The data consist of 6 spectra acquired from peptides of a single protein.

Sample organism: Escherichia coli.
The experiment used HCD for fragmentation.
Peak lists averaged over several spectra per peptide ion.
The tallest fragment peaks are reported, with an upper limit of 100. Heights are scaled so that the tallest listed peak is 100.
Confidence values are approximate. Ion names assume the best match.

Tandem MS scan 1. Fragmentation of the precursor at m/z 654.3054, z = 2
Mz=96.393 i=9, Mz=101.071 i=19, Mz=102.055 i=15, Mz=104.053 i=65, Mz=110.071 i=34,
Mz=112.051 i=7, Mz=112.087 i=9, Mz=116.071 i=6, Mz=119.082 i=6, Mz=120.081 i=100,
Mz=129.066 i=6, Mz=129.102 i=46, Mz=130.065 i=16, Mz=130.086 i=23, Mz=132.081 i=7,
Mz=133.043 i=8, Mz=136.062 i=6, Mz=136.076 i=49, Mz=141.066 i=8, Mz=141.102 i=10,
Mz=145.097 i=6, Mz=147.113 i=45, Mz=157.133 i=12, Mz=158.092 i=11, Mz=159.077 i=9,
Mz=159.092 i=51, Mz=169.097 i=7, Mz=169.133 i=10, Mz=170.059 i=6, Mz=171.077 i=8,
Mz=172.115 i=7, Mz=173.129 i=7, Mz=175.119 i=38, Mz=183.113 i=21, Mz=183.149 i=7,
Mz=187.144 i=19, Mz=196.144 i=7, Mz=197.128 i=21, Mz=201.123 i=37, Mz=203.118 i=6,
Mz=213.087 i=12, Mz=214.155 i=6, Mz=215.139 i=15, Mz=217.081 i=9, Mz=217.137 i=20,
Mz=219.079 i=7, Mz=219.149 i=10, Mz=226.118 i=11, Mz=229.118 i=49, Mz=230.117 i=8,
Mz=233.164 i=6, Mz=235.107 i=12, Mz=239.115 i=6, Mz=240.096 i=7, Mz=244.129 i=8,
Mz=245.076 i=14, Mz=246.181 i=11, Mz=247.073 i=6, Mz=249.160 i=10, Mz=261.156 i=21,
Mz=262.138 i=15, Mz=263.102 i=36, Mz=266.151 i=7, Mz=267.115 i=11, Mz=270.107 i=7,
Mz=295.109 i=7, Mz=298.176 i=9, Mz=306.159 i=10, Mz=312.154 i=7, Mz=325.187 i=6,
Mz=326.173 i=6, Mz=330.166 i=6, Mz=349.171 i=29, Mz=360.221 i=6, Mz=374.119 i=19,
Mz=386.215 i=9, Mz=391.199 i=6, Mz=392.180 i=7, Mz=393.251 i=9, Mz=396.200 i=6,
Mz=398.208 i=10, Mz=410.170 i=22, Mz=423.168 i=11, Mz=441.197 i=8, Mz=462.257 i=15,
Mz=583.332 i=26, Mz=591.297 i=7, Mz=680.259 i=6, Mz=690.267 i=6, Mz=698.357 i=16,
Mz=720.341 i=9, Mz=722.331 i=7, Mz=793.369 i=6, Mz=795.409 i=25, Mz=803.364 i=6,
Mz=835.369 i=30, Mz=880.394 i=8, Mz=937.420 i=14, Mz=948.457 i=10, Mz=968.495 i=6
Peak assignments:
- y1 +K, 147.113
- y2 +D, 262.138
- y3 +S, 349.171
- y4 +L, 462.257
- y5 +E, 591.297
- y6 +E, 720.341
- y7 +N[Deamidated], 835.369
- y8 +L, 948.457
- b2 +LD, 229.118
- y1-H2O, 129.102
- y1-NH3, 130.086
- y2-H2O, 244.129
- a2, 201.123
- internal ELS-H2O, 312.154
- internal ELS, 330.166
- internal N[Deamidated]EE, 374.119
- Imm-E, 102.055
- Imm-M, 104.053
- b2 isotope, 230.117
Possible peptides:
1) LDMLN[Deamidated]EELSDK - secure

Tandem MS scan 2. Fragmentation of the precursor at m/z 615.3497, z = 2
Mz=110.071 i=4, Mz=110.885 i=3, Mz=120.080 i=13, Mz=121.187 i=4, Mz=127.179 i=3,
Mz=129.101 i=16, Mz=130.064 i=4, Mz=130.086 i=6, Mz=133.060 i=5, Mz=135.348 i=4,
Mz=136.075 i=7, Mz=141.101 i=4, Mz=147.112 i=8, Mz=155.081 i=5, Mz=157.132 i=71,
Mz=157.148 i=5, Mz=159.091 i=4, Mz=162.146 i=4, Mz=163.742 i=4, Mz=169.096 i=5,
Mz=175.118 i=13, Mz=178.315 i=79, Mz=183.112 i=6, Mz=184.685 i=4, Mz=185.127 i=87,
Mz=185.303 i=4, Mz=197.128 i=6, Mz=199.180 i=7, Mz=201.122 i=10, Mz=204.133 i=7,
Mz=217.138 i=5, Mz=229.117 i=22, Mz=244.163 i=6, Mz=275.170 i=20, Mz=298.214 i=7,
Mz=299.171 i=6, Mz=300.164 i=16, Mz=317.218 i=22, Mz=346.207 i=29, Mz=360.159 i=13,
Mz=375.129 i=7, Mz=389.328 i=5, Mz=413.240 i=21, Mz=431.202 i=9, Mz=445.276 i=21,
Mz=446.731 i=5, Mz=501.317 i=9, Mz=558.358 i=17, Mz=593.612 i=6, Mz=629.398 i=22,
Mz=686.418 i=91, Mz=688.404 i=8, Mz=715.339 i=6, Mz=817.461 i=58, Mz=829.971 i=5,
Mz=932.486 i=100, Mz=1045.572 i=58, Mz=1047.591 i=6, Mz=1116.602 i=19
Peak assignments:
- y1 +K, 147.112
- y3 +GA, 275.170
- y4 +A, 346.207
- y5 +V, 445.276
- y6 +L, 558.358
- y7 +A, 629.398
- y8 +G, 686.418
- y9 +M, 817.461
- y10 +D, 932.486
- y11 +L, 1045.572
- y12 +A, 1116.602
- b2 +LA, 185.127
- b3 +L, 298.214
- b4 +D, 413.240
- y1-H2O, 129.101
- y1-NH3, 130.086
- y2-NH3, 201.122
- a2, 157.132
- internal LD, 229.117
- internal VAGA, 299.171
- internal LDM, 360.159
- internal DMGA, 375.129
- internal ALDM, 431.202
Possible peptides:
1) LALDMGALVAGAK - secure

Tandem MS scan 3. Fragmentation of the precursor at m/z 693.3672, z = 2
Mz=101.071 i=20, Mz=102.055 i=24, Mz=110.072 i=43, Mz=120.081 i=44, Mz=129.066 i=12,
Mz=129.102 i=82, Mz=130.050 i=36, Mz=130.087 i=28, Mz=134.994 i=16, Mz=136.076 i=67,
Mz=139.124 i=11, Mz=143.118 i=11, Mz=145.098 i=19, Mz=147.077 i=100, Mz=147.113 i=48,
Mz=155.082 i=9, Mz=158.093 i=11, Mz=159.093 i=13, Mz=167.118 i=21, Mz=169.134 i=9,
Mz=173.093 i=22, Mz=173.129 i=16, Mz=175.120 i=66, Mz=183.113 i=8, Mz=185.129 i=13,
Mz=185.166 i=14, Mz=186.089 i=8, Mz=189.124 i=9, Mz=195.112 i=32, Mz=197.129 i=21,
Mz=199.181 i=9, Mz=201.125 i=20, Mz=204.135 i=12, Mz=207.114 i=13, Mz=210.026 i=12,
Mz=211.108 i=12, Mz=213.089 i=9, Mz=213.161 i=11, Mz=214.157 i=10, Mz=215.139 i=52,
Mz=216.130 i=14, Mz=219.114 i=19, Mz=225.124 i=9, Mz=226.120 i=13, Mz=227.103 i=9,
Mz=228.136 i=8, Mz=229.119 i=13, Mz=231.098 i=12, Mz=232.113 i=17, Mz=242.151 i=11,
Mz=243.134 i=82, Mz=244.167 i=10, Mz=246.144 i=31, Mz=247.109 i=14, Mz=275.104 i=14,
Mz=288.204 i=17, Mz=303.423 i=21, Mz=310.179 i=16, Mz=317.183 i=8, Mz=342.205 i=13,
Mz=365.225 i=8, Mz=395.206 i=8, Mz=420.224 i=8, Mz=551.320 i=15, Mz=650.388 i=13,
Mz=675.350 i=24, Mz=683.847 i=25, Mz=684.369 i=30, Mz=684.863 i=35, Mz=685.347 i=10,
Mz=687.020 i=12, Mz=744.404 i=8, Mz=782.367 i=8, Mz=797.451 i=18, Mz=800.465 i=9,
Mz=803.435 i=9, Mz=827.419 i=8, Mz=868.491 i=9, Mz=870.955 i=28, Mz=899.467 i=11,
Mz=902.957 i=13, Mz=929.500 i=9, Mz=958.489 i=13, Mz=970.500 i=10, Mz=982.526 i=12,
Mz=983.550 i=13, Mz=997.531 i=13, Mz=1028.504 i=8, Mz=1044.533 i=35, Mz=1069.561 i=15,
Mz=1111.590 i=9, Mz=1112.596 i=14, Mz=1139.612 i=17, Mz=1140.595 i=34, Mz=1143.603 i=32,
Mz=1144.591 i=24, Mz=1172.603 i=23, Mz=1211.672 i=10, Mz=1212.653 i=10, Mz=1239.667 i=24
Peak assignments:
- y1 +Q, 147.077
- y2 +V, 246.144
- y3 +A, 317.183
- y7, 800.465
- y8 +E, 929.500
- y9 +N[Deamidated], 1044.533
- y10 +V, 1143.603
- b2 +LE, 243.134
- b3 +V, 342.205
- b8, 970.500
- b9 +V, 1069.561
- b10 +A, 1140.595
- b11 +V, 1239.667
- y1-H2O, 129.066
- y1-NH3, 130.050
- y2-H2O, 228.136
- y2-NH3, 229.119
- b2-H2O, 225.124
- a2, 215.139
- a10, 1112.596
- a11, 1211.672
- parent-H2O++, 684.369
- parent-NH3++, 684.863
- Imm-Q, 101.071
- Imm-E, 102.055
- y10 isotope, 1144.591
Possible peptides:
1) LEVN[Deamidated]EDRIVAVQ - secure

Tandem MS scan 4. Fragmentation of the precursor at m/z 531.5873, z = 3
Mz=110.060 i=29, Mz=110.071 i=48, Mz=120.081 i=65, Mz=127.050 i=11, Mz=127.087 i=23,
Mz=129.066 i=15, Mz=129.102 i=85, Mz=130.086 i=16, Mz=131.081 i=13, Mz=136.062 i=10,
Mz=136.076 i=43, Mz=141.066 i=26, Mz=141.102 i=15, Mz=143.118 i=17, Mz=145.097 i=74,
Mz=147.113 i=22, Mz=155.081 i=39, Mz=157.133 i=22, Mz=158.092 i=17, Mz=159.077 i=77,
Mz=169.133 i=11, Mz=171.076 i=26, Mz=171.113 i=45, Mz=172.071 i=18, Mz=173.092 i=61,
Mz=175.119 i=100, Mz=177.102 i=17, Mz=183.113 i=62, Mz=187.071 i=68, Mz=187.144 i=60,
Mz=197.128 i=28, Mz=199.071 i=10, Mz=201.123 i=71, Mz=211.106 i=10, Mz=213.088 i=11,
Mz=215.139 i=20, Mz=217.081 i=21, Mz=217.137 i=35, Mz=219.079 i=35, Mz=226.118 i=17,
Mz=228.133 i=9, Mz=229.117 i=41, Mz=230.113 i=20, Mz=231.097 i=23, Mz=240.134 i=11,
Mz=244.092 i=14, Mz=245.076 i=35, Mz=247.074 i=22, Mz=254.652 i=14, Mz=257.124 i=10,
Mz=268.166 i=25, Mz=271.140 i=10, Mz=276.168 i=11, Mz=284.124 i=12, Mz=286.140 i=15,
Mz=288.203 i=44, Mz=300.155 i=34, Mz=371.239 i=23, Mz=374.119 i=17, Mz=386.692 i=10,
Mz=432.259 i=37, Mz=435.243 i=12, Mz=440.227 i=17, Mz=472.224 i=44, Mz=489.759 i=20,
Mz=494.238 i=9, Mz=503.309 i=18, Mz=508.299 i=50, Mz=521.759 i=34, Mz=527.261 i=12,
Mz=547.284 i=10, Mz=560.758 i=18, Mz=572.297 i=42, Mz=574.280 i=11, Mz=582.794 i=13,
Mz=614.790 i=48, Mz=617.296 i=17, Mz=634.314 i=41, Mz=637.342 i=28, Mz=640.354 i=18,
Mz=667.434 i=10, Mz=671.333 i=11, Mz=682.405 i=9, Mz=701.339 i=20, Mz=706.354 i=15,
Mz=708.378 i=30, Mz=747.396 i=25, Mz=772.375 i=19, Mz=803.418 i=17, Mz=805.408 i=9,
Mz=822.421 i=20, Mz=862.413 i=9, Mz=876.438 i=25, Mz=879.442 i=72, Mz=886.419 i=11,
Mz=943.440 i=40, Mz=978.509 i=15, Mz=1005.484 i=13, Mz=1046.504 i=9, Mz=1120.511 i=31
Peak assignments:
- y1 +R, 175.119
- y3 +KE, 432.259
- y4 +D, 547.284
- y5 +S, 634.314
- y6 +L, 747.396
- y7 +E, 876.438
- y8 +E, 1005.484
- y9 +N[Deamidated], 1120.511
- y9++, 560.758
- y10++ +L, 617.296
- b2 +LD, 229.117
- y1-NH3, 158.092
- y8-H2O++, 494.238
- b2-H2O, 211.106
- a2, 201.123
Possible peptides:
1) LDMLN[Deamidated]EELSDKER - secure

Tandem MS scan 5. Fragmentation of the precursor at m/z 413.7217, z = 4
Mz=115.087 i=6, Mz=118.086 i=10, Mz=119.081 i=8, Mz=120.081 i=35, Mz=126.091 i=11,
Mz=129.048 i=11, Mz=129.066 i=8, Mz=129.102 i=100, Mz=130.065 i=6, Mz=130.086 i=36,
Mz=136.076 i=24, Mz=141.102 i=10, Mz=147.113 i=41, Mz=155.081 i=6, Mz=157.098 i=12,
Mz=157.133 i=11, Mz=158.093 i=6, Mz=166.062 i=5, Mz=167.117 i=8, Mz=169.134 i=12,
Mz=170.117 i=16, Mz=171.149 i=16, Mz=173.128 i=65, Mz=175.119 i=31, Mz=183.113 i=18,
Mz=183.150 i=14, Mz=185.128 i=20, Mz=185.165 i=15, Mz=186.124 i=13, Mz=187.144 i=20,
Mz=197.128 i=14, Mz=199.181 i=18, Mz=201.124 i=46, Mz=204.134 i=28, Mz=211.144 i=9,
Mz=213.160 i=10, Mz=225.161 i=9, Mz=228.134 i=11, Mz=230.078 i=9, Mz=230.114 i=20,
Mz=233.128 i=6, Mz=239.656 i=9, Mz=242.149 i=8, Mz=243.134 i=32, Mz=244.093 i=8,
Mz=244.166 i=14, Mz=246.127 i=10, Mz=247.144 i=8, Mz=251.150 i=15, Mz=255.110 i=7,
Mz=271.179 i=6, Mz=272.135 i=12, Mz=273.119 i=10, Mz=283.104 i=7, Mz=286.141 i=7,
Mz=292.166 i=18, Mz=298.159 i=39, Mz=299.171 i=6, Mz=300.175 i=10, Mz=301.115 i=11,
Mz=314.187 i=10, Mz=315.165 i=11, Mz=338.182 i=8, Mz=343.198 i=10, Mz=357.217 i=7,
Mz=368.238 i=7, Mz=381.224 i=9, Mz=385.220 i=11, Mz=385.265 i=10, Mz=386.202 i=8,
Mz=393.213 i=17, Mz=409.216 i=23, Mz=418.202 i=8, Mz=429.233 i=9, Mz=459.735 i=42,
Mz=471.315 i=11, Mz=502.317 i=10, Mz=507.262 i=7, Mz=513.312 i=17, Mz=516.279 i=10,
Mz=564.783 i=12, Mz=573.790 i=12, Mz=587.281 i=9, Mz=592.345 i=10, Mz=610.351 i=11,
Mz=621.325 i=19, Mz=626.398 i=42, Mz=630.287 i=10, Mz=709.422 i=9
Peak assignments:
- y1 +K, 147.113
- y2 +G, 204.134
- y7++, 409.216
- y8++ +T, 459.735
- y9++ +L, 516.279
- y10++ +D, 573.790
- b2 +KY, 292.166
- b3 +T, 393.213
- b5 +ID, 621.325
- y1-H2O, 129.102
- y1-NH3, 130.086
- y2-H2O, 186.124
- y3-H2O, 314.187
- y3-NH3, 315.165
- y10-H2O++, 564.783
- Imm-Y, 136.076
Possible peptides:
1) KYTIDLTERAEQGK - secure

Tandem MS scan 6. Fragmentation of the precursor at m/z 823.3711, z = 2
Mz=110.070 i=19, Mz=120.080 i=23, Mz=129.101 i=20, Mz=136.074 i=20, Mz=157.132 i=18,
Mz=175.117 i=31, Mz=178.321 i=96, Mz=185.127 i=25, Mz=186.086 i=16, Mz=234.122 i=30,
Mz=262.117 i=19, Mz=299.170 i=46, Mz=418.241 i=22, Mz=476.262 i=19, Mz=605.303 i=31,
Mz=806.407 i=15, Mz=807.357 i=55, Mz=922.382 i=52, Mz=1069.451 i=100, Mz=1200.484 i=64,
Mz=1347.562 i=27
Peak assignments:
- y1 +R, 175.117
- y4 +AMV, 476.262
- y5 +E, 605.303
- y7 +SD, 807.357
- y8 +D, 922.382
- y9 +F, 1069.451
- y10 +M, 1200.484
- y11 +F, 1347.562
- b2 +LA, 185.127
- b3 +N, 299.170
- a2, 157.132
- internal AN, 186.086
- internal NF-CO, 234.122
- internal NF, 262.117
- Imm-F, 120.080
Possible peptides:
1) LANFMFDSDEAMVR - secure

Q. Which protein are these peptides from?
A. Chaperone protein ClpB (clpB, P63284).

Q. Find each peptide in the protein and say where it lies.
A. KYTIDLTERAEQGK (163-176), LALDMGALVAGAK (238-250), LDMLNEELSDK (441-451), LDMLNEELSDKER (441-453), LANFMFDSDEAMVR (618-631), LEVNEDRIVAVQ (846-857).

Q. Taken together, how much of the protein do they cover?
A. The protein has 857 residues and they cover 66 of them (8%).